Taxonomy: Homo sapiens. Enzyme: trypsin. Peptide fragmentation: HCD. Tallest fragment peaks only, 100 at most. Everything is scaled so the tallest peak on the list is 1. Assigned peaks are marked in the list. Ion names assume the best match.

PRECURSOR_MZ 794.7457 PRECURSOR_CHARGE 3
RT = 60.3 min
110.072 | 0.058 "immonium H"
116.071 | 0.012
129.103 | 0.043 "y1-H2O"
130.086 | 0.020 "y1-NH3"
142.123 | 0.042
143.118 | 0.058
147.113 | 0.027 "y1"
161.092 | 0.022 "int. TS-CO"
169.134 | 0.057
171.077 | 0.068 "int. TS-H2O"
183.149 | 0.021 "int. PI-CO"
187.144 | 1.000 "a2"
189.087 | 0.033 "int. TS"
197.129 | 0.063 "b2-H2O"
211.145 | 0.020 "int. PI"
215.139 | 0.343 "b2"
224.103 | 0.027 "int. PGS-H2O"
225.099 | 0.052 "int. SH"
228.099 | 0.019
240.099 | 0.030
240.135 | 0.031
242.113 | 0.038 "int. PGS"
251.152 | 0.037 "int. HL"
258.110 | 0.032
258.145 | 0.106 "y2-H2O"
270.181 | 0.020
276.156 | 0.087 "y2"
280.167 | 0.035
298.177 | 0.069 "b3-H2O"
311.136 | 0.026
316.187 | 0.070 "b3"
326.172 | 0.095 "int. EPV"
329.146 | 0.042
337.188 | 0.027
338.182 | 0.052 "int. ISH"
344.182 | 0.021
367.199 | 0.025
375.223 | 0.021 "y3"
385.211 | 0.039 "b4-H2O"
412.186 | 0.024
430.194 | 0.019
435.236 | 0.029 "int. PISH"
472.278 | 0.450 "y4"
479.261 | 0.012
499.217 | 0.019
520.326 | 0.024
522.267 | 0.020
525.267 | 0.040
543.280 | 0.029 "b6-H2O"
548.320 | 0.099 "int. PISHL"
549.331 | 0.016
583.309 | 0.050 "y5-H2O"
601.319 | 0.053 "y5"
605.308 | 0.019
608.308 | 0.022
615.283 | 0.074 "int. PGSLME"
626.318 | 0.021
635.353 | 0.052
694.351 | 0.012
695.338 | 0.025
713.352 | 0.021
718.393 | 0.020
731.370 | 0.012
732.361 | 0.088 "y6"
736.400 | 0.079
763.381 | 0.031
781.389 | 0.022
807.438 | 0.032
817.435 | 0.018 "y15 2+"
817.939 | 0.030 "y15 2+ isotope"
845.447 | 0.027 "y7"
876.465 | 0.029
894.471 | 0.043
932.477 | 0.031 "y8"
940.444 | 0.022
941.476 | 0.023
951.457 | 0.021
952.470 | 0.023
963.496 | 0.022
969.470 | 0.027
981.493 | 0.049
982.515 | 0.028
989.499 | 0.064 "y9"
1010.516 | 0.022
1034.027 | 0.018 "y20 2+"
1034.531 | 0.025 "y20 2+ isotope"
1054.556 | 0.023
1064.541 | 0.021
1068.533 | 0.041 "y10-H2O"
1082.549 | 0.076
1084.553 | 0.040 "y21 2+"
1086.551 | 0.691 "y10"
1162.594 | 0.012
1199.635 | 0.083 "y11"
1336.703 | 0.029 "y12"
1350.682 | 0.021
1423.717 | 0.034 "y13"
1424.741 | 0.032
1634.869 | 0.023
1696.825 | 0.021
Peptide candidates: {"TLTSSATSPISHLPGSLMEPVEK": "99%"}
Elemental formula: C103H172N26O36S; Theoretical neutral mass: 2381.2148 Da; Precursor error: +0.2 ppm; Organism: Homo sapiens